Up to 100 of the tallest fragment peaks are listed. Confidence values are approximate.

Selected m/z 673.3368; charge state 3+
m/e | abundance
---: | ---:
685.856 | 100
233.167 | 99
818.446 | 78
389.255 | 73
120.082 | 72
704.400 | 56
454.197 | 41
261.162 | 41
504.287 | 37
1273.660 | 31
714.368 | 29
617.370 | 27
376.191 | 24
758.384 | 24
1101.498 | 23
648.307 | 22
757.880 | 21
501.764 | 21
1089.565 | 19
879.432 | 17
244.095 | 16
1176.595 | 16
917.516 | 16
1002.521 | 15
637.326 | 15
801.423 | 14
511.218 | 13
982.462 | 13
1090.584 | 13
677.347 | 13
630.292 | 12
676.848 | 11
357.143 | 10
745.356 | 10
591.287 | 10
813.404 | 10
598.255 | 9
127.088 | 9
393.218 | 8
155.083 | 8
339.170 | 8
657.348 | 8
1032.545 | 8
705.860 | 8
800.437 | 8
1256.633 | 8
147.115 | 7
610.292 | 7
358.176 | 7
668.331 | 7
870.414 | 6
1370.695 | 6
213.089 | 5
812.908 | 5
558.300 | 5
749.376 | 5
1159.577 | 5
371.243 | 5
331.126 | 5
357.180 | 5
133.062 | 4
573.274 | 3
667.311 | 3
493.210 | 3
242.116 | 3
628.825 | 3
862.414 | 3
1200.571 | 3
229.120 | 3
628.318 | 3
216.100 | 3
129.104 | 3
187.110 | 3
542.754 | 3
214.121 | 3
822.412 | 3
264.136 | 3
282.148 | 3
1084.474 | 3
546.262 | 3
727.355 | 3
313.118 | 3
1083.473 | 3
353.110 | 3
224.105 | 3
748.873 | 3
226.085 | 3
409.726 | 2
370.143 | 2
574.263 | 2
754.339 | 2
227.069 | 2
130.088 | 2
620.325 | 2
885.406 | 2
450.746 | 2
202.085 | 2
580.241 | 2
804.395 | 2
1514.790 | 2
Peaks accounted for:
| m/z | ion |
|---|---|
| 120.082 | Imm-F |
| 233.167 | a2 |
| 261.162 | b2 |
| 331.126 | internal DQS |
| 358.176 | b3-18 |
| 376.191 | b3 |
| 573.274 | b5-18 |
| 591.287 | b5 |
| 628.318 | y12-18^2+ |
| 628.825 | y12-17^2+ |
| 630.292 | b6-18 |
| 637.326 | y12^2+ |
| 648.307 | b6 |
| 676.848 | y13-18^2+ |
| 677.347 | y13-17^2+ |
| 685.856 | y13^2+ |
| 705.860 | y14-17^2+ |
| 714.368 | y14^2+ |
| 727.355 | b7-18 |
| 745.356 | b7 |
| 748.873 | y15-18^2+ |
| 749.376 | y15-17^2+ |
| 757.880 | y15^2+ |
| 758.384 | y15^2+ iso1 |
| 800.437 | y7-18 |
| 801.423 | y7-17 |
| 812.908 | y16-18^2+ |
| 813.404 | y16-17^2+ |
| 818.446 | y7 |
| 870.414 | y17-18^2+ |
| 879.432 | y17^2+ |
| 917.516 | y8 |
| 1032.545 | y9 |
| 1083.473 | b11-18 |
| 1084.474 | b11-17 |
| 1089.565 | y10 |
| 1101.498 | b11 |
| 1159.577 | y11-17 |
| 1176.595 | y11 |
| 1200.571 | b12 |
| 1256.633 | y12-17 |
| 1273.660 | y12 |
| 1370.695 | y13 |
| 1514.790 | y15 |
Possible sequences:
* FLDQSGPPSGDVN[+0.9840]SLDKKL (prob. 0.90)
Mods: deamidation on N13
Mass error: -5.9 ppm
Bonds covered: 11 of 18
Protein: A-kinase anchor protein 13 (AKAP13, Q12802)
Location: 118-136
Organism: Homo sapiens

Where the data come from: The sample originates from Homo sapiens. Fragmentation = HCD.